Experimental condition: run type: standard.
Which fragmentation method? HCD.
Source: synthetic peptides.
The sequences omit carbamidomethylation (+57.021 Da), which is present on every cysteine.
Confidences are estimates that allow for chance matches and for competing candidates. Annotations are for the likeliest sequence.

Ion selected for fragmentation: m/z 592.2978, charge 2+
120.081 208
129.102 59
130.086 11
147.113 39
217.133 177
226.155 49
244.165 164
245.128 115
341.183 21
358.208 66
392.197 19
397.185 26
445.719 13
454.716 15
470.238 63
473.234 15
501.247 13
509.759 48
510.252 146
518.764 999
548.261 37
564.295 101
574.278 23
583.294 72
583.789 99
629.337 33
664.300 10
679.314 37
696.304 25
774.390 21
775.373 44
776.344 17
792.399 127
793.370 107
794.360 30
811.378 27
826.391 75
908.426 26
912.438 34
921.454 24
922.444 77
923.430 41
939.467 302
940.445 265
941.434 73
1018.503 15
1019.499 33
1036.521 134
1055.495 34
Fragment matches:
m/z 147.113: y1 +K
m/z 244.165: y2 +P
m/z 358.208: y3 +N
m/z 473.234: y4 +D
m/z 629.337: y5 +R
m/z 792.399: y6 +Y
m/z 939.467: y7 +F
m/z 470.238: y7++
m/z 1036.521: y8 +P
m/z 518.764: y8++
m/z 245.128: b2 +FP
m/z 392.197: b3 +F
m/z 826.391: b6 +YRD
m/z 129.102: y1-H2O
m/z 130.086: y1-NH3
m/z 226.155: y2-H2O
m/z 341.183: y3-NH3
m/z 774.390: y6-H2O
m/z 775.373: y6-NH3
m/z 921.454: y7-H2O
m/z 922.444: y7-NH3
m/z 1018.503: y8-H2O
m/z 1019.499: y8-NH3
m/z 509.759: y8-H2O++
m/z 510.252: y8-NH3++
m/z 217.133: a2
m/z 583.294: precursor-H2O++
m/z 583.789: precursor-NH3++
m/z 564.295: int(PFYR)
m/z 120.081: F immonium
Call: FPFYRDNPK
Certainty: 0.99
Elemental formula: C57H78N14O14
Theoretical neutral mass: 1182.5822 Da
Mass error: -1.0 ppm
Share of listed intensity explained: 80%
Order taken from the database: none